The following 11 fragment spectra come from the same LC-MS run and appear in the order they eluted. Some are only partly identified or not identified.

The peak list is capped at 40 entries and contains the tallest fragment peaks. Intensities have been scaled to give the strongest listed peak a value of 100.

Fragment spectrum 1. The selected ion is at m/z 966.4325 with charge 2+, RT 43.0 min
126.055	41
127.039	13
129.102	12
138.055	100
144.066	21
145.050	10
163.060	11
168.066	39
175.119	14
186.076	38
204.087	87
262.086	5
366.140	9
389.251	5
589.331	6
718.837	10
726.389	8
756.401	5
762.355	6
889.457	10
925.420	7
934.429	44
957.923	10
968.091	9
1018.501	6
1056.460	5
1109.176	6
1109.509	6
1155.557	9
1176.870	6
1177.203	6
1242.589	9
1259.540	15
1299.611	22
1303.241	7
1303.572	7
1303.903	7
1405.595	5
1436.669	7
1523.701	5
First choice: M(ox)NFSHGSHEYHAETIR, almost certain, 99%
Molecular formula: C82H118N26O27S
Calculated monoisotopic mass: 1930.8380 Da
Residues whose order the peaks leave open: M1-N2, A12-E13, T14-I15
Assignments: 175.119 -> y1, 262.086 -> b2, 389.251 -> y3, 589.331 -> y5, 718.837 -> y12 2+, 726.389 -> y6, 762.355 -> y13 2+, 889.457 -> y7, 934.429 -> p-CH4SO 2+, 957.923 -> p-NH3 2+, 1018.501 -> y8, 1155.557 -> y9, 1242.589 -> y10, 1299.611 -> y11, 1436.669 -> y12, 1523.701 -> y13

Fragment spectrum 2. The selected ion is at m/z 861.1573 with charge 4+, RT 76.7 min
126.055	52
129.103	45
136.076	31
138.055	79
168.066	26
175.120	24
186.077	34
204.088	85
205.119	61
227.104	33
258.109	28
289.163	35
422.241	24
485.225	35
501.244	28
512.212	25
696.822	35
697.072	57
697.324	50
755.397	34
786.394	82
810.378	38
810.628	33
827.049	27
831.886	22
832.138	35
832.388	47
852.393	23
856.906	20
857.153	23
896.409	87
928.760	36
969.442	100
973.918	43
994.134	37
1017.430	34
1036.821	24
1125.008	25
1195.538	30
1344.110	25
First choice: LM(ox)ELHGEGGGGKGEAGDKSERPEGYEPPVQESV, about even, 60%
Assignments: 136.076 -> imm. Y, 205.119 -> y2, 258.109 -> GEA internal, 422.241 -> PPVQ internal, 755.397 -> y7, 856.906 -> p-NH3 4+, 857.153 -> p-NH3 4+ isotope, 896.409 -> b26 3+, 928.760 -> b27 3+, 969.442 -> b20-H2O 2+, 994.134 -> b29 3+, 1036.821 -> b30 3+, 1344.110 -> b26 2+

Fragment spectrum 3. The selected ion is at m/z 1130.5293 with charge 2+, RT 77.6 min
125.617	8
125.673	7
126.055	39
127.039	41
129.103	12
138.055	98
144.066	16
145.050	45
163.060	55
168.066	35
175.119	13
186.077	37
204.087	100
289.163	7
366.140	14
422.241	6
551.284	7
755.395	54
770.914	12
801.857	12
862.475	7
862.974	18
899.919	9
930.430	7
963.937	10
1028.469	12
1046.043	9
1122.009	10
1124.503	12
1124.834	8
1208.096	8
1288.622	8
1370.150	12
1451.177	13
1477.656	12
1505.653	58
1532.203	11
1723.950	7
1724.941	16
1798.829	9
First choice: GEAGDKSERPEGYEPPVQESV, highly likely, 90%
Molecular formula: C95H146N26O38
Calculated monoisotopic mass: 2259.0291 Da
Residues whose order the peaks leave open: G1-R9, P10-E14, P16-V17, Q18-E19, S20-V21
Assignments: 422.241 -> PPVQ internal, 551.284 -> PPVQE internal, 755.395 -> y7, 801.857 -> b15 2+, 899.919 -> b17 2+, 930.430 -> b9, 1028.469 -> b19 2+, 1122.009 -> p-NH3 2+, 1477.656 -> a14, 1505.653 -> b14, 1798.829 -> b17

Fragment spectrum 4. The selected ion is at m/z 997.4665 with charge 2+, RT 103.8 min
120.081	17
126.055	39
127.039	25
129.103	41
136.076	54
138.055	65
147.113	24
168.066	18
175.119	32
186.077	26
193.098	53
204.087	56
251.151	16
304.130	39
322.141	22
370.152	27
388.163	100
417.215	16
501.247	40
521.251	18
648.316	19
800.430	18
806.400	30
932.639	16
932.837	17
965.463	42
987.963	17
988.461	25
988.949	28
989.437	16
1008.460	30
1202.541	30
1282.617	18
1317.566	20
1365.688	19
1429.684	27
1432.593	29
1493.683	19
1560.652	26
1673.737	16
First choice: SYHIFYQM(ox)M(ox)SGSVNGLK, highly likely, 90%
Molecular formula: C88H132N22O27S2
Calculated monoisotopic mass: 1992.9074 Da
Residues whose order the peaks leave open: S1-H3, Y6-L16
Assignments: 120.081 -> imm. F, 129.103 -> y1-H2O, 136.076 -> imm. Y, 147.113 -> y1, 370.152 -> b3-H2O, 388.163 -> b3, 501.247 -> b4, 648.316 -> b5, 965.463 -> p-CH4SO 2+, 988.461 -> p-H2O 2+, 988.949 -> p-NH3 2+, 1282.617 -> y12-CH4SO, 1429.684 -> y13-CH4SO, 1493.683 -> y13

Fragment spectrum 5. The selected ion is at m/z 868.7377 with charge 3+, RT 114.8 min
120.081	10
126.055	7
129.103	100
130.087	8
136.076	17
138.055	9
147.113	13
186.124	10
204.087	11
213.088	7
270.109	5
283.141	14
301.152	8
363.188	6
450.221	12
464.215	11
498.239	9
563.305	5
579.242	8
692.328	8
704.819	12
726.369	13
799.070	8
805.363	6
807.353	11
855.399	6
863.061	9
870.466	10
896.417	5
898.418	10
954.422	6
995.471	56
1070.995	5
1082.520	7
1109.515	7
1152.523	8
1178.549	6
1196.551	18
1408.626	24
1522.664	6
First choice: DGKYDLDFKNPDSNPGDYLSSEK, almost certain, 99%
Molecular formula: C113H166N28O43
Calculated monoisotopic mass: 2603.1664 Da
Residues whose order the peaks leave open: D1-K3, P11-D12, G16-D17, S21-E22
Assignments: 120.081 -> imm. F, 129.103 -> y1-H2O, 130.087 -> y1-NH3, 136.076 -> imm. Y, 147.113 -> y1, 186.124 -> GK internal, 213.088 -> PD internal, 270.109 -> PGD internal, 283.141 -> b3-H2O, 301.152 -> b3, 363.188 -> y3, 450.221 -> y4, 464.215 -> b4, 498.239 -> y9 2+, 563.305 -> y5, 579.242 -> b5, 692.328 -> b6, 704.819 -> b12 2+, 726.369 -> y6, 805.363 -> b14 2+, 807.353 -> b7, 863.061 -> p-NH3 3+, 898.418 -> y8, 954.422 -> b8, 995.471 -> y9, 1070.995 -> y19 2+, 1082.520 -> b9, 1109.515 -> y10, 1152.523 -> y20 2+, 1178.549 -> b10-H2O, 1196.551 -> b10, 1522.664 -> y14

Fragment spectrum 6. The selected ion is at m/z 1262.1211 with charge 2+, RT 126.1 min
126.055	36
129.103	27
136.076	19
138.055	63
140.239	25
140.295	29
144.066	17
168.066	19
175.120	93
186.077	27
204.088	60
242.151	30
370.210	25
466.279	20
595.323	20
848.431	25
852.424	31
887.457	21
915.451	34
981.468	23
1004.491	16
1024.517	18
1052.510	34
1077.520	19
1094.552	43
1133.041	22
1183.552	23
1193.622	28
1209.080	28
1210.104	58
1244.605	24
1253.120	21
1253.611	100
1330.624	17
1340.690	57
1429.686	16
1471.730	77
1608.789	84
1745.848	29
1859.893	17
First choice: LQQFFNHHMFVLEQEEYKR, almost certain, 99%
Molecular formula: C116H167N31O31S
Calculated monoisotopic mass: 2522.2165 Da
Residues whose order the peaks leave open: L1-Q2, Q14-E15, Y17-K18
Assignments: 136.076 -> imm. Y, 175.120 -> y1, 242.151 -> b2, 370.210 -> b3, 466.279 -> y3, 595.323 -> y4, 852.424 -> y6, 887.457 -> a7, 915.451 -> b7, 981.468 -> y7, 1024.517 -> a8, 1052.510 -> b8, 1077.520 -> y16 2+, 1094.552 -> y8, 1133.041 -> y17-NH3 2+, 1183.552 -> b9, 1193.622 -> y9, 1253.120 -> p-H2O 2+, 1253.611 -> p-NH3 2+, 1330.624 -> b10, 1340.690 -> y10, 1429.686 -> b11, 1471.730 -> y11, 1608.789 -> y12, 1745.848 -> y13, 1859.893 -> y14

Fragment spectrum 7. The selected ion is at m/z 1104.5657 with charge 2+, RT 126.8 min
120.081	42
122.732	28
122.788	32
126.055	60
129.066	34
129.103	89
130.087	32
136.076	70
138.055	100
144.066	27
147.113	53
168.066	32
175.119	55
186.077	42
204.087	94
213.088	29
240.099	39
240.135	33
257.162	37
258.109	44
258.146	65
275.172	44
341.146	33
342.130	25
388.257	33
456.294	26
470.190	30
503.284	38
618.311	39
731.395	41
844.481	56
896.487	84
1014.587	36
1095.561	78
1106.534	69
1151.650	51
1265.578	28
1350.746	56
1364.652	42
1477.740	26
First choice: EQTEEQLAQHAVLLDDIQK, almost certain, 99%
Molecular formula: C94H154N26O35
Calculated monoisotopic mass: 2207.1070 Da
Residues whose order the peaks leave open: E1-Q2, T3-L7, A8-Q9
Assignments: 129.103 -> y1-H2O, 130.087 -> y1-NH3, 147.113 -> y1, 240.099 -> b2-H2O, 257.162 -> y2-H2O, 258.109 -> b2, 258.146 -> y2-NH3, 275.172 -> y2, 341.146 -> b3-H2O, 342.130 -> b3-NH3, 388.257 -> y3, 470.190 -> b4-H2O, 503.284 -> y4, 618.311 -> y5, 731.395 -> y6, 844.481 -> y7, 1014.587 -> y9, 1095.561 -> p-H2O 2+, 1151.650 -> y10, 1265.578 -> b11, 1350.746 -> y12, 1364.652 -> b12, 1477.740 -> b13

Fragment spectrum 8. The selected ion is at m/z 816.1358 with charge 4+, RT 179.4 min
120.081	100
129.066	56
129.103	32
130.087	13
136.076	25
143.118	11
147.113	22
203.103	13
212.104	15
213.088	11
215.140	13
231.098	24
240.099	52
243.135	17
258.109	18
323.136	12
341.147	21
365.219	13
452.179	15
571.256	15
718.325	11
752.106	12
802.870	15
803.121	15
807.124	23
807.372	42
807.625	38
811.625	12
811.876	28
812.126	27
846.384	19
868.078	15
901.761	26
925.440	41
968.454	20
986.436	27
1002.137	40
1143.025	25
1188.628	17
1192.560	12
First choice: C(cam)PEALFQPSFLGM(ox)ESC(cam)GIHETVYNSIMK, about even, 40% / C(cam)PEALFQPSFLGMESC(cam)GIHETVYNSIM(ox)K, less likely, 20%
Localization is not certain.
Assignments (first sequence): 120.081 -> imm. F, 129.103 -> y1-H2O, 130.087 -> y1-NH3, 136.076 -> imm. Y, 147.113 -> y1, 571.256 -> b5, 718.325 -> b6, 811.625 -> p-H2O 4+, 811.876 -> p-NH3 4+, 812.126 -> p-NH3 4+ isotope, 846.384 -> b7, 986.436 -> y17 2+, 1002.137 -> y26 3+

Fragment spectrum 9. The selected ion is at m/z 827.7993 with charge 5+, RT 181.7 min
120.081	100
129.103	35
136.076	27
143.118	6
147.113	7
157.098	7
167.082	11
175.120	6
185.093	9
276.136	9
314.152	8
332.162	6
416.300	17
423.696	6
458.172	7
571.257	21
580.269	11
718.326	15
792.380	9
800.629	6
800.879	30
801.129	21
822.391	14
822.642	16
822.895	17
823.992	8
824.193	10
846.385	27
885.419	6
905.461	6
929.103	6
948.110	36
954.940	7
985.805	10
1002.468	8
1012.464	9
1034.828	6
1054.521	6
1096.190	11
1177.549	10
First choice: C(cam)PEALFQPSFLGMEAC(cam)GIHETTYDSIM(ox)KC(cam)DVDIRK, less likely, 30% / C(cam)PEALFQPSFLGM(ox)EAC(cam)GIHETTYDSIMKC(cam)DVDIRK, less likely, 25%
Localization is not certain.
Assignments (first sequence): 120.081 -> imm. F, 129.103 -> y1-H2O, 136.076 -> imm. Y, 147.113 -> y1, 157.098 -> PS-CO internal, 167.082 -> PS-H2O internal, 185.093 -> PS internal, 276.136 -> FQ internal, 314.152 -> PSF-H2O internal, 332.162 -> PSF internal, 416.300 -> y3, 458.172 -> b4, 571.257 -> b5, 718.326 -> b6, 846.385 -> b7, 905.461 -> y7, 1012.464 -> b9-H2O, 1177.549 -> b10

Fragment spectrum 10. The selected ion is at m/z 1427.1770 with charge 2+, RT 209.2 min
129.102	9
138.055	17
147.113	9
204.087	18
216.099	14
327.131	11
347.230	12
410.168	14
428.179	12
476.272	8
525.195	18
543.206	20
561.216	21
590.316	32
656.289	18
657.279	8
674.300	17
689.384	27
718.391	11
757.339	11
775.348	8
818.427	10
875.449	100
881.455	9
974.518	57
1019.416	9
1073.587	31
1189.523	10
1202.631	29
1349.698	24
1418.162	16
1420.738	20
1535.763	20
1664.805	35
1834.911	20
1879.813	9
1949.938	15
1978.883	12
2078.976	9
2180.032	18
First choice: ETNTDITEDGIEDAFEVVGEVNETVK, almost certain, 99%
Molecular formula: C120H189N29O51
Calculated monoisotopic mass: 2852.3087 Da
Residues whose order the peaks leave open: E1-D5, G10-I11, T24-V25
Assignments: 129.102 -> y1-H2O, 147.113 -> y1, 216.099 -> TN internal, 327.131 -> b3-H2O, 347.230 -> y3, 428.179 -> b4-H2O, 476.272 -> y4, 543.206 -> b5-H2O, 561.216 -> b5, 590.316 -> y5, 656.289 -> b6-H2O, 657.279 -> b6-NH3, 674.300 -> b6, 689.384 -> y6, 757.339 -> b7-H2O, 775.348 -> b7, 818.427 -> y7, 875.449 -> y8, 974.518 -> y9, 1019.416 -> b9, 1073.587 -> y10, 1189.523 -> b11, 1202.631 -> y11, 1349.698 -> y12, 1418.162 -> p-H2O 2+, 1420.738 -> y13, 1535.763 -> y14, 1664.805 -> y15, 1834.911 -> y17, 1879.813 -> b17, 1949.938 -> y18, 1978.883 -> b18, 2078.976 -> y19, 2180.032 -> y20

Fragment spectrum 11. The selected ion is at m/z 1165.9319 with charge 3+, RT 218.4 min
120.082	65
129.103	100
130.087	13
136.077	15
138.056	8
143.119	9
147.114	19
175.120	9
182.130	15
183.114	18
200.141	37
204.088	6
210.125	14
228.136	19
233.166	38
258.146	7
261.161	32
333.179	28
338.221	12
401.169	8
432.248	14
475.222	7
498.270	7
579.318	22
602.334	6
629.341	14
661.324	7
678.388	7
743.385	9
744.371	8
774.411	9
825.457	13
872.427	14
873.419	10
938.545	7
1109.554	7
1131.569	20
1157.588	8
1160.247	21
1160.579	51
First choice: QVKPTFESLNNGDC(cam)FILDVDHQIFVFVGEK, highly likely, 90%
Molecular formula: C159H239N39O48S
Calculated monoisotopic mass: 3494.7180 Da
Residues whose order the peaks leave open: Q1-V2, K3-D20, H21-Q22, G28-E29
Assignments: 120.082 -> imm. F, 129.103 -> y1-H2O, 130.087 -> y1-NH3, 147.114 -> y1, 200.141 -> a2, 210.125 -> b2-H2O, 228.136 -> b2, 233.166 -> FI-CO internal, 258.146 -> y2-H2O, 261.161 -> FI internal, 333.179 -> y3, 338.221 -> b3-H2O, 432.248 -> y4, 475.222 -> PTFE internal, 579.318 -> y5, 602.334 -> y10 2+, 678.388 -> y6, 825.457 -> y7, 938.545 -> y8, 1160.247 -> p-NH3 3+, 1160.579 -> p-NH3 3+ isotope

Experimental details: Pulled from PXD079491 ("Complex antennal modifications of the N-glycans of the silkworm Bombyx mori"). Organism: Bombyx mori. Silkworm proteins, HILIC-enriched and trypsin-digested in solution (or gel bands in-gel digested), run on an Ultimate 3000 nano-HPLC with PepMap precolumn and a Q Exactive HF by LC-MS/MS. Sample details: extract: HILIC glycopeptide enrichment, trypsin in-solution digest. Proteins were subjected to digestion with trypsin. The mass spectrometer used was Q Exactive HF, with HCD as the fragmentation method.